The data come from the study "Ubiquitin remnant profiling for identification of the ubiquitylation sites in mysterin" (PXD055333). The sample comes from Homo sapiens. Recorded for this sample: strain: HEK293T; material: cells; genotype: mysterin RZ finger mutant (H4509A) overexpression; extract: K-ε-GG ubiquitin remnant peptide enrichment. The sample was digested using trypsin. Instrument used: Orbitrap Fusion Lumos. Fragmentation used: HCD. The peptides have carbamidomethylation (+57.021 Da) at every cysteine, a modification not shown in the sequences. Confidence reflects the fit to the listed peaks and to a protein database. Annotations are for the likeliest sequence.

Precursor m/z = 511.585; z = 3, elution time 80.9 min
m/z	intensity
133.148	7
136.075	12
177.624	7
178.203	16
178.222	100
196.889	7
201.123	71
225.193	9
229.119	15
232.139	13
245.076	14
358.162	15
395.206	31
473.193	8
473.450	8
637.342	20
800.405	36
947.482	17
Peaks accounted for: 136.075 = Y immonium; 201.123 = a2; 229.119 = b2; 232.139 = y2; 245.076 = internal ED; 358.162 = b3; 395.206 = y3; 473.193 = b4; 637.342 = y4; 800.405 = y5; 947.482 = y6
Leading candidate: DLEDLFYK[GG]YGR
Est. probability: 0.99
Chemical formula: C70H101N17O22; Calculated monoisotopic mass: 1531.7307 Da; Explained intensity: 62%; Protein match: Serine/arginine-rich splicing factor 9 (SRSF9, Q13242); Position in protein: 29-39; Protein's organism: Homo sapiens